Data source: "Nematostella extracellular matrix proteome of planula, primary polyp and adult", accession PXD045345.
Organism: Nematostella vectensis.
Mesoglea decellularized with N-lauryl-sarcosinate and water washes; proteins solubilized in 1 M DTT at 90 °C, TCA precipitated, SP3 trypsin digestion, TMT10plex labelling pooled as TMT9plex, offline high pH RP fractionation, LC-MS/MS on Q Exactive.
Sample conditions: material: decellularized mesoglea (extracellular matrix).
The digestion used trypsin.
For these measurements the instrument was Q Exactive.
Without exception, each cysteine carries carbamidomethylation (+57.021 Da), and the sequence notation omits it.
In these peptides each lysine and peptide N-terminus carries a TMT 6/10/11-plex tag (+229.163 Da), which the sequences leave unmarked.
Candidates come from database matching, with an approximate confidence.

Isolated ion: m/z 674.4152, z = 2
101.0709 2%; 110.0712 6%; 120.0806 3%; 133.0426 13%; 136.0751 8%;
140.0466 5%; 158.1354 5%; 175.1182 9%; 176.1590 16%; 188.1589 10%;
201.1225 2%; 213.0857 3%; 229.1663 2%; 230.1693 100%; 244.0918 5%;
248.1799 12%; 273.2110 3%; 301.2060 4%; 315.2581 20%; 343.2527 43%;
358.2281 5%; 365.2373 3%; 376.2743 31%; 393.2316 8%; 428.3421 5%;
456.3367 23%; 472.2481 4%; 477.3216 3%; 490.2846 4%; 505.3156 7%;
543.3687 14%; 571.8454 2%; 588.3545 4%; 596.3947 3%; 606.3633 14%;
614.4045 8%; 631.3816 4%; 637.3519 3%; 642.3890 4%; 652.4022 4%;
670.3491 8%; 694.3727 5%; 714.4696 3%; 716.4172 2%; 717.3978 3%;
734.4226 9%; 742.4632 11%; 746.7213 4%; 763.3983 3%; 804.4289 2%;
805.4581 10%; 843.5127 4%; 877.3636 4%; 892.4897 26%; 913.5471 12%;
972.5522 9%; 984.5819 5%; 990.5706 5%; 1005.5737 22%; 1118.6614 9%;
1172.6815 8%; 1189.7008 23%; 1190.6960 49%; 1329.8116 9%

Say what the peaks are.
376.2743 = y1, 505.3156 = y2, 606.3633 = y3, 734.4226 = y4, 805.4581 = y5, 892.4897 = y6, 1005.5737 = y7, 343.2527 = b1, 456.3367 = b2, 543.3687 = b3, 614.4045 = b4, 742.4632 = b5, 843.5127 = b6, 972.5522 = b7, 588.3545 = y3-H2O, 716.4172 = y4-H2O, 717.3978 = y4-NH3, 596.3947 = b4-H2O, 315.2581 = a1, 428.3421 = a2, 714.4696 = a5, 201.1225 = internal IS, 101.0709 = immonium Q, 230.1693 = tag ion

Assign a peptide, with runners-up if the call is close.
LISAQTEK 99%

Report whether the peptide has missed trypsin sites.
None present.